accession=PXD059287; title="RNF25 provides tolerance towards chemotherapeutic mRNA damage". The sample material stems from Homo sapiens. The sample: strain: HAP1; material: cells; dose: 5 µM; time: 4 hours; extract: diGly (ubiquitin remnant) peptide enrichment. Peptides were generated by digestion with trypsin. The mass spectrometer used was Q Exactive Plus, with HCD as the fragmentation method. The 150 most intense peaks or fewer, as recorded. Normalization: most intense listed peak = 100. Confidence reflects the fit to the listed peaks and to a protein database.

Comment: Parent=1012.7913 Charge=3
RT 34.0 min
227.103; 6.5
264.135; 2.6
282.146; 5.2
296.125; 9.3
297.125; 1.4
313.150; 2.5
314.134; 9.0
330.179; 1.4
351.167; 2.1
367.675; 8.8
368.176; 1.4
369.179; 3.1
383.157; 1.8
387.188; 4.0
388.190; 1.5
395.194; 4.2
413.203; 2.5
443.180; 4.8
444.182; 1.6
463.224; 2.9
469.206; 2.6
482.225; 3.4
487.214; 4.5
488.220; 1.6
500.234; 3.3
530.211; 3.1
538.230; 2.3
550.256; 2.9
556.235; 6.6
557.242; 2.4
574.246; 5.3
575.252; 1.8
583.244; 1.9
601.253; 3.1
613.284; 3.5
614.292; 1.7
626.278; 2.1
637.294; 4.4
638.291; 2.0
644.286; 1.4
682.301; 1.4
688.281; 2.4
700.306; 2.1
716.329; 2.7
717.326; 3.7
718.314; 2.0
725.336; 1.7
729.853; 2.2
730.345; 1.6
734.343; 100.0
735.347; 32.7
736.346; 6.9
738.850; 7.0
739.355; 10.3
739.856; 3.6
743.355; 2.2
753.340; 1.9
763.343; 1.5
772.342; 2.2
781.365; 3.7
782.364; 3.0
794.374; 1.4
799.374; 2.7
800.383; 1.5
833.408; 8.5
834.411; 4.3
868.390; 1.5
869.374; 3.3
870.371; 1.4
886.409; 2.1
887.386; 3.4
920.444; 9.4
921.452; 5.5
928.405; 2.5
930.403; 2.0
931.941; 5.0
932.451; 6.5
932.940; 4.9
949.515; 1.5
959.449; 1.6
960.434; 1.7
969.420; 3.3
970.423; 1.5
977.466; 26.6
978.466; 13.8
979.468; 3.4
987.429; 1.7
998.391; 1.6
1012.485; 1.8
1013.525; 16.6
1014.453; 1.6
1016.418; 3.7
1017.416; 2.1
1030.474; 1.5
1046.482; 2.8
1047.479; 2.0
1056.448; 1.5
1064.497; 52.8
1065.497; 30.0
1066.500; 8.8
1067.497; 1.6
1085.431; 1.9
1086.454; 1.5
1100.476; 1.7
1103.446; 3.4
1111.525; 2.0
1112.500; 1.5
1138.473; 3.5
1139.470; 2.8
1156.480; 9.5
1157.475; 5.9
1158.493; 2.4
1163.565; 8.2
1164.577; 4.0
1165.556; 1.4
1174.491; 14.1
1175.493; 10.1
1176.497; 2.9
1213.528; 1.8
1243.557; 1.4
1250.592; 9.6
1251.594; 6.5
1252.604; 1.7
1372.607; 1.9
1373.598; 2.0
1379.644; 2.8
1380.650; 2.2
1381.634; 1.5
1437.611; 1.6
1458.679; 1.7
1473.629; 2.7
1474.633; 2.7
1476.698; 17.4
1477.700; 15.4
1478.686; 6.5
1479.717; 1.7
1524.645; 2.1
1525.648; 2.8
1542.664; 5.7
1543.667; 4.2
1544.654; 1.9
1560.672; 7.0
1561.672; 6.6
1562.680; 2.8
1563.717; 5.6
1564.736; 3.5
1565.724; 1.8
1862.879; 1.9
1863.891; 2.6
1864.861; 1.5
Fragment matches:
227.10	int PE
296.13	int PSE-H2O
297.13	int PSE-H2O iso1
314.13	int PSE
330.18	int K(gg)S
367.68	y8 2+
368.18	y8 2+ iso1
387.19	int PTTS
388.19	int PTTS iso1
413.20	int PESV
443.18	int PSEE
444.18	int PSEE iso1
463.22	y5
469.21	b3-H2O
487.21	b3
488.22	b3 iso1
500.23	int PESVS
530.21	int PSEES
550.26	y6
556.24	b4-H2O
557.24	b4-H2O iso1
574.25	b4
575.25	b4 iso1
613.28	int PTTSPE
614.29	int PTTSPE iso1
637.29	y7
716.33	y8-H2O
717.33	y8-NH3
729.85	y16-H2O 2+
730.35	y16-NH3 2+
734.34	y8
735.35	y8 iso1
736.35	y8 iso2
738.85	y16 2+
739.36	y16 2+ iso1
739.86	y16 2+ iso2
833.41	y9
834.41	y9 iso1
869.37	b7-H2O
870.37	b7-H2O iso1
887.39	b7
920.44	y10
921.45	y10 iso1
928.41	b17-H2O 2+
931.94	y20 2+
959.45	y11-H2O
960.43	y11-NH3
977.47	y11
978.47	y11 iso1
979.47	y11 iso2
998.39	b8-H2O
1016.42	b8
1017.42	b8 iso1
1046.48	y12-H2O
1047.48	y12-H2O iso1
1064.50	y12
1065.50	y12 iso1
1066.50	y12 iso2
1067.50	y12 iso3
1085.43	b9-H2O
1103.45	b9
1156.48	b10-H2O
1157.48	b10-H2O iso1
1163.57	y13
1164.58	y13 iso1
1174.49	b10
1175.49	b10 iso1
1176.50	b10 iso2
1250.59	y14
1251.59	y14 iso1
1252.60	y14 iso2
1372.61	b12
1379.64	y15
1380.65	y15 iso1
1458.68	y16-H2O
1473.63	b13
1474.63	b13 iso1
1476.70	y16
1477.70	y16 iso1
1542.66	b14-H2O
1543.67	b14-H2O iso1
1560.67	b14
1561.67	b14 iso1
1562.68	b14 iso2
1563.72	y17
1862.88	y20
1863.89	y20 iso1
Hits:
* EDK(gg)SPSEESAPTTSPESVSGSVPSSGSSGR	0.99
Mods: a diglycine remnant of ubiquitin on K3; Bonds covered: 20 of 29; Protein: UV excision repair protein RAD23 homolog A (RAD23A, P54725); Protein positions: 120-149